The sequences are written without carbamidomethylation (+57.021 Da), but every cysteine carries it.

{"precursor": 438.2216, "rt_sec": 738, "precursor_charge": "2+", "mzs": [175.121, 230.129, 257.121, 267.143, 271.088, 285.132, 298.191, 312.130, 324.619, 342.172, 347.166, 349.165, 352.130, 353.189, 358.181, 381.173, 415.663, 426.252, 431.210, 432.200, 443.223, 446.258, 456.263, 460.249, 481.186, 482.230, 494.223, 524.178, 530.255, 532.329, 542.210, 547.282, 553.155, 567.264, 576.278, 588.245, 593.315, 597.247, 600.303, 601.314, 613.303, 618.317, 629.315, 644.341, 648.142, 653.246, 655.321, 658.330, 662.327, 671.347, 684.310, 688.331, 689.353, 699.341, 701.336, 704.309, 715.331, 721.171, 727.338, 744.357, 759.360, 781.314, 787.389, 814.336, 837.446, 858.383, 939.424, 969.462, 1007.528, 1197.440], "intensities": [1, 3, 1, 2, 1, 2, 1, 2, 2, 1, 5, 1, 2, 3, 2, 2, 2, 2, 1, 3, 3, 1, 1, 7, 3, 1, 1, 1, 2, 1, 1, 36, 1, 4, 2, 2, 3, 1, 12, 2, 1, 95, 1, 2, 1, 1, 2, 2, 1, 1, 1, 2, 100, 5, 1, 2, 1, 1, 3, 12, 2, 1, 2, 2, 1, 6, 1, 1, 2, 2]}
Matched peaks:
y1 +R 175.121
y3 +GD 347.166
y4 +L 460.249
y5 +S 547.282
y6 +A 618.317
y7 +A 689.353
y4-NH3 443.223
y5-NH3 530.255
y6-H2O 600.303
y7-H2O 671.347
a2 230.129
First choice: WAASLGDR, confident, 99%
Chemical formula: C38H58N12O12
Theoretical neutral mass: 874.4297 Da
Precursor mass error: -1.2 ppm
Share of listed intensity explained: 69%
Measured neutral mass: 874.429 Da
Peptide ends: one end was not made by the enzyme
Residues whose order the peaks leave open: G6-D7

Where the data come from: Peptides were produced with trypsin as the protease. MS used: timsTOF Pro.